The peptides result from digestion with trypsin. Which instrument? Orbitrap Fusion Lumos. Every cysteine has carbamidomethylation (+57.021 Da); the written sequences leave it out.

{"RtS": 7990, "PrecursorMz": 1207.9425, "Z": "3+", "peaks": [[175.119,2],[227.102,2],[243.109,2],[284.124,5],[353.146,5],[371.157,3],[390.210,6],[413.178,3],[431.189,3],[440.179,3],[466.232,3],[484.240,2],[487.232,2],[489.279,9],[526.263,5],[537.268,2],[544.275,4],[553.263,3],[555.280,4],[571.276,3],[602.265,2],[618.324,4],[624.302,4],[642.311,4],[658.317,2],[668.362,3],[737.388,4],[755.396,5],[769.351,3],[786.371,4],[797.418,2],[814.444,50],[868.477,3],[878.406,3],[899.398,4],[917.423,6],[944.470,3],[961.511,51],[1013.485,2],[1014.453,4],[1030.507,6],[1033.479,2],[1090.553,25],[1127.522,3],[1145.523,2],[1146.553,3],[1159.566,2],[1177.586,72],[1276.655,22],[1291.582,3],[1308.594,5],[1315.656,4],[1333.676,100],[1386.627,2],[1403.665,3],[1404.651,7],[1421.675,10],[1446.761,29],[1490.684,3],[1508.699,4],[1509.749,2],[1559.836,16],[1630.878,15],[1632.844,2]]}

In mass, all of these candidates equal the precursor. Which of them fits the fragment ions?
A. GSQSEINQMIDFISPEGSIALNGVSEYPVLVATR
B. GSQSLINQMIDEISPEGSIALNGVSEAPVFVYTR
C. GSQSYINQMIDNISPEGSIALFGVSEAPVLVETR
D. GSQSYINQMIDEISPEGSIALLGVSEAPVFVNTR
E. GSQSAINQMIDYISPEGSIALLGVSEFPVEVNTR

E: GSQSAINQMIDYISPEGSIALLGVSEFPVEVNTR.

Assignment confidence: 99%
Matched peaks:
1333.676 y12
1177.586 y10
961.511 y8
814.444 y7
1446.761 y13
1090.553 y9
1276.655 y11
1559.836 y14
1630.878 y15
1421.675 b13
489.279 y4
1404.651 b13-NH3
1030.507 b10
390.210 y3
917.423 b9
284.124 internal PEG
1308.594 b12
526.263 b6-H2O
555.280 internal PEGSIA
1508.699 b14
786.371 b8
544.275 b6
618.324 y5
1315.656 y12-H2O
899.398 b9-H2O
371.157 internal SPEG
1490.684 b14-H2O
769.351 b8-NH3
413.178 b5-H2O
1403.665 b13-H2O
431.189 b5
1127.522 b11-H2O
658.317 b7
1145.523 b11
175.119 y1
797.418 y7-NH3
537.268 y9-NH3++
484.240 internal PEGSI
487.232 internal INQM
227.102 internal PE
1159.566 y10-H2O
243.109 internal NQ